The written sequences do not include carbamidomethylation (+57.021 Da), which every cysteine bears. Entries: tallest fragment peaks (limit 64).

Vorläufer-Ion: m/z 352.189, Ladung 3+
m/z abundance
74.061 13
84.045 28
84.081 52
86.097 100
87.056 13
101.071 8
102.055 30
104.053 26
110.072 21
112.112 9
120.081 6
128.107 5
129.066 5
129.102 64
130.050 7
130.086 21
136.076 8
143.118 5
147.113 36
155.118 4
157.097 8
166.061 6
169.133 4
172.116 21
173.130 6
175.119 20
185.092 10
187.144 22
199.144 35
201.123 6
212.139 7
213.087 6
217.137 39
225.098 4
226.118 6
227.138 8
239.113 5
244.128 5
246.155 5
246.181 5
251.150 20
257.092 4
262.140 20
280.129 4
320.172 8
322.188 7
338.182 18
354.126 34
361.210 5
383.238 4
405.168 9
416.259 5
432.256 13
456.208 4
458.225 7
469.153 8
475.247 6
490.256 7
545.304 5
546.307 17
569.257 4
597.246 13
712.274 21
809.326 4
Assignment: IHSLENVDK
Conf.: 0.99
Modifications: none | Monoisotopic mass: 1053.5455 Da | Intensity explained: 50% | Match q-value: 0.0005 | Taxon: Mus musculus | Measured neutral mass: 1053.545 Da | Stretches of unproven order: I1-H2, L4-E5
Annotated peaks:
y1 147.113
y1^2+ 74.061
y2 262.140
y3 361.210
y4 475.247
b2 251.150
b3 338.182
y1-H2O 129.102
y1-NH3 130.086
y2-H2O 244.128
y4-NH3 458.225
b3-H2O 320.172
imm(E-H2O) 84.045
imm(K-NH3) 84.081
imm(L/I) 86.097
imm(N) 87.056
imm(E) 102.055
imm(H) 110.072

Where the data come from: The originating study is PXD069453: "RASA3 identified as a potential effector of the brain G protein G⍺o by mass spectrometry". The biological material was derived from Mus musculus. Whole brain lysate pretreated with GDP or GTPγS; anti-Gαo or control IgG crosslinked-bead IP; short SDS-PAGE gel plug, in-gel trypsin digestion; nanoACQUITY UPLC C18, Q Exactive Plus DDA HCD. Experimental condition: material: whole brain lysate immunoprecipitate; treatment: control IgG IP; extract: gel plug in-gel tryptic digest. Digestion was done with trypsin. Source instrument: Q Exactive Plus.